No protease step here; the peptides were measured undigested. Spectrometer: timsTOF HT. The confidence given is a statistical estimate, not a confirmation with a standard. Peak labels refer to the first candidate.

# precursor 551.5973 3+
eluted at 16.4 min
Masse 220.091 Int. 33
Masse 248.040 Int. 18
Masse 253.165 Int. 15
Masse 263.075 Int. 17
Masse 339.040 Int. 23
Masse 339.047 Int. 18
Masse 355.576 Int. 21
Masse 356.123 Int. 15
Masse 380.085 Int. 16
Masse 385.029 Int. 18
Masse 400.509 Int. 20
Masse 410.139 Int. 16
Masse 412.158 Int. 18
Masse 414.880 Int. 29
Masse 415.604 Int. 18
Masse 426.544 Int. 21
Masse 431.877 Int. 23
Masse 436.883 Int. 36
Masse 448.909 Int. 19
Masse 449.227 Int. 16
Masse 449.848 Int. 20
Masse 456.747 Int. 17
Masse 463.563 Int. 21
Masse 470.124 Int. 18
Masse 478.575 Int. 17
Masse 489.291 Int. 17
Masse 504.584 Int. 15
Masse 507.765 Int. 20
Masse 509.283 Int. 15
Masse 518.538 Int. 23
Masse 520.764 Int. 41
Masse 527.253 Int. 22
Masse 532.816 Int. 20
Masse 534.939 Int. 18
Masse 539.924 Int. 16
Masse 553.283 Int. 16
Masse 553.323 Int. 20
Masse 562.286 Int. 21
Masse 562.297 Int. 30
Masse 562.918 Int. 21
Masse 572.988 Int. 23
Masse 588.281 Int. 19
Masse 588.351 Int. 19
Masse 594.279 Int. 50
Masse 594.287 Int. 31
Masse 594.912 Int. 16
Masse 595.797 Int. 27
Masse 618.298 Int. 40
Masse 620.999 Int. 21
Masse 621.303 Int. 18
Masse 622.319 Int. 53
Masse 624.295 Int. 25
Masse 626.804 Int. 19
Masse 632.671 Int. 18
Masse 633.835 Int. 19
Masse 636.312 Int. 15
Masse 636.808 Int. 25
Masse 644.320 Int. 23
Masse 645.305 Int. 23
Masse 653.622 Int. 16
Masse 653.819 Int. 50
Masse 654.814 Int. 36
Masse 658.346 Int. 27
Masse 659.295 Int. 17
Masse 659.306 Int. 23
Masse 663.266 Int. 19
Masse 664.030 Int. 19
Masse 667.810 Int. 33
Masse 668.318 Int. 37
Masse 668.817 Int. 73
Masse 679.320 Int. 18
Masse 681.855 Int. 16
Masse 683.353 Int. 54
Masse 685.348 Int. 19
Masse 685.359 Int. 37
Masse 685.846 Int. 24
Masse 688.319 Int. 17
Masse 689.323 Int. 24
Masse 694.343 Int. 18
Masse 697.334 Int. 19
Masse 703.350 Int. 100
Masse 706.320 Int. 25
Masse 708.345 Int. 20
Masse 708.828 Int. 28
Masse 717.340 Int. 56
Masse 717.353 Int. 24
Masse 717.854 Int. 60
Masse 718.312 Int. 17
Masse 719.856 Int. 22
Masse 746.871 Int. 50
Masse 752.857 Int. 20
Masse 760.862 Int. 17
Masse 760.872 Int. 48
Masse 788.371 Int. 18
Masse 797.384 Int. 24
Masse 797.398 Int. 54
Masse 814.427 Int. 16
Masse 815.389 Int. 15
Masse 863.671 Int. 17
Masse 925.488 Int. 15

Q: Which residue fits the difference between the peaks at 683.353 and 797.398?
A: The spacing of 114.045 matches asparagine (N), whose residue mass is 114.043.

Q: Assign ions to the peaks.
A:
y2 220.09
b5 683.35
b6 797.40
b7 925.49
b8++ 520.76
b9++ 594.28
b10++ 667.81
b11++ 717.35
b12++ 760.86
y11-NH3++ 718.31
b10-NH3++ 659.30
b11-H2O++ 708.35
b11-NH3++ 708.83
b10++ 13C 668.32

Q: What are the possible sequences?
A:
- SLRYYNKDM(ox)FVSN - 99%

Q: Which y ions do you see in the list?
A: y2.

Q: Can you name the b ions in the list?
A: b5, b6, b7, b8, b9, b10, b11 and b12.

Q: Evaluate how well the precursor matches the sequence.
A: m/z (calc) = 551.5961; error = +2.2 ppm.